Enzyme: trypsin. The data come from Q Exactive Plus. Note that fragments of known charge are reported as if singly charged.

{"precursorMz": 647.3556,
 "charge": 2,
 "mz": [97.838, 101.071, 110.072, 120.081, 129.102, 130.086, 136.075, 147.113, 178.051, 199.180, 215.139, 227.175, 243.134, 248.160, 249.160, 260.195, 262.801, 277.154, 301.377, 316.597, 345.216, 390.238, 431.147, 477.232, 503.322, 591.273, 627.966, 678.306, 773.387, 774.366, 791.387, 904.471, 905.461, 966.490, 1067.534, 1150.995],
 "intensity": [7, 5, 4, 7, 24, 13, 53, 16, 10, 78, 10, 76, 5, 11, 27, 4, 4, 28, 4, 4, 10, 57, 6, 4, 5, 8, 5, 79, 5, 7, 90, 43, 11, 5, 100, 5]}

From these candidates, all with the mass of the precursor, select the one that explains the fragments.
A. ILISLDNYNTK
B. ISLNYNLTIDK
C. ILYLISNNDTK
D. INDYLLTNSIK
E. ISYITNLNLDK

(C)

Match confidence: almost certain, 99%
Matched peaks:
- y1-H2O, 129.102
- y1-NH3, 130.086
- Y immonium, 136.075
- y1, 147.113
- a2, 199.180
- b2, 227.175
- y2, 248.160
- int LY-CO, 249.160
- int LY, 277.154
- b3, 390.238
- y4, 477.232
- b4, 503.322
- y5, 591.273
- y6, 678.306
- y7-NH3, 774.366
- y7, 791.387
- y8, 904.471
- y9, 1067.534